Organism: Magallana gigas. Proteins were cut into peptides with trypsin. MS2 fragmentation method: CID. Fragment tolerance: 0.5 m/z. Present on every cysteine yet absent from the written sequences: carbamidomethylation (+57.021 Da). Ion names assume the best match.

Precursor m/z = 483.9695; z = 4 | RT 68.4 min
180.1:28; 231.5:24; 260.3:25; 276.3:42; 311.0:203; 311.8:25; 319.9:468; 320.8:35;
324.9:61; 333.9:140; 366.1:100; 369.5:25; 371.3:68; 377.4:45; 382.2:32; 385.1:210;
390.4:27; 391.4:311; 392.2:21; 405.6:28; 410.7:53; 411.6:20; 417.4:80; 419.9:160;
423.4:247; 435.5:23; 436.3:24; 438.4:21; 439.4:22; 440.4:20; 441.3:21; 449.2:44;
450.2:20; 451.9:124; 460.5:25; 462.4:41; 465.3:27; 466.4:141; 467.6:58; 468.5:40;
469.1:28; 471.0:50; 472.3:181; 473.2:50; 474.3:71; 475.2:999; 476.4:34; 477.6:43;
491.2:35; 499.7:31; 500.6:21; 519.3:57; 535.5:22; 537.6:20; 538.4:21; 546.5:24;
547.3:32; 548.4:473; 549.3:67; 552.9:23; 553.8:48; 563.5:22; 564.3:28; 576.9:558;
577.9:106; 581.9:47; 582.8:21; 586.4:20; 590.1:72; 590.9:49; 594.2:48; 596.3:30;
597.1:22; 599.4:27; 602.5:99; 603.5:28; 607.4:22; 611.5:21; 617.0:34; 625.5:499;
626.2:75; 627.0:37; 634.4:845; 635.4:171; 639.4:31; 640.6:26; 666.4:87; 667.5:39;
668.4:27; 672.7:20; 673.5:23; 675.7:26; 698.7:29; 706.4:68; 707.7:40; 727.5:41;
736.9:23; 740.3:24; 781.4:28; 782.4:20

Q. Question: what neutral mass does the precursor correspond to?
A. 1931.849 Da, obtained as 4 × (m/z − 1.00728).

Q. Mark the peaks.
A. y(10)++ 634.4; y(9)++ 576.9; y(10)-H2O++ 625.5; y(8)++ 548.4; b(7)++ 391.4; y(10)+++ 423.4; y(9)+++ 385.1; y(11)+++ 472.3; b(8)++ 419.9; b(6)++ 333.9; y(8)+++ 366.1; b(6) 666.4; b(5) 519.3; b(6) M+1 667.5; b(7) 781.4

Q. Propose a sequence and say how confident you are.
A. FKADGFDGPQEYHYMK
Chance of being right: 99%
Could also be: none

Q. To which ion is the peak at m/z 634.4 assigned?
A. The peak at m/z 634.4 is the ion y(10)++, which here means the last 10 residues (DGPQEYHYMK), charge 2+.